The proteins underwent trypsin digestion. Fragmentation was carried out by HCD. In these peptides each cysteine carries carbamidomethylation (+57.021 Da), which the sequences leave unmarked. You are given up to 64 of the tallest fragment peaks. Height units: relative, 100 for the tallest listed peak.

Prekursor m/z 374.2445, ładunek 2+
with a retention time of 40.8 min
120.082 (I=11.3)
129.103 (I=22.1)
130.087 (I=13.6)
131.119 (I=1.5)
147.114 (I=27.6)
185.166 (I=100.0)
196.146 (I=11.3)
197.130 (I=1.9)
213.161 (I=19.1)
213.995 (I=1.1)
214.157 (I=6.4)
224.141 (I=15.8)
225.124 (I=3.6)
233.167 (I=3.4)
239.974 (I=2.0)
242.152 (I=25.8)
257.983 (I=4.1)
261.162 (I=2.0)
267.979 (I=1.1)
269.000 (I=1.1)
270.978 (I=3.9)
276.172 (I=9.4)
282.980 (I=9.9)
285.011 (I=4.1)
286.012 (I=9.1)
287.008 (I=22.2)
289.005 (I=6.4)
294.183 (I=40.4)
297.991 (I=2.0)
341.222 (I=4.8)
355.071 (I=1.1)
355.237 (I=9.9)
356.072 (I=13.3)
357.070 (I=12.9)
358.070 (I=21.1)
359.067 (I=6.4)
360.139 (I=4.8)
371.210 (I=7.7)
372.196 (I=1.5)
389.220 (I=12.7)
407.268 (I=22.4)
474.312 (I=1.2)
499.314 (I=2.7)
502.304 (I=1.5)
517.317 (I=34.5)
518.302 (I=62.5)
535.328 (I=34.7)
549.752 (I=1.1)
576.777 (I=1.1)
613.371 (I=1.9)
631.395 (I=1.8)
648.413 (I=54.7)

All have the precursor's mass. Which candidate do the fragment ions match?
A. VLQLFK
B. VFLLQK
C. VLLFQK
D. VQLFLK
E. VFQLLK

A, i.e. VLQLFK. Matched b and y fragment ions: 7 for A, 2 for B, 4 for C, 4 for D and 2 for E.

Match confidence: 90%
Peak labels: 120.08 immonium F | 129.10 y1-H2O+ | 130.09 y1-NH3+ | 147.11 y1+ | 185.17 a2+ | 213.16 b2+ | 214.16 int(LQ-CO) | 233.17 int(LF-CO) | 242.15 int(LQ) | 261.16 int(LF) | 276.17 y2-H2O+ | 294.18 y2+ | 341.22 b3+ | 355.24 int(LQL) | 389.22 int(QLF) | 407.27 y3+ | 502.30 int(LQLF) | 517.32 y4-H2O+ | 518.30 y4-NH3+ | 535.33 y4+ | 648.41 y5+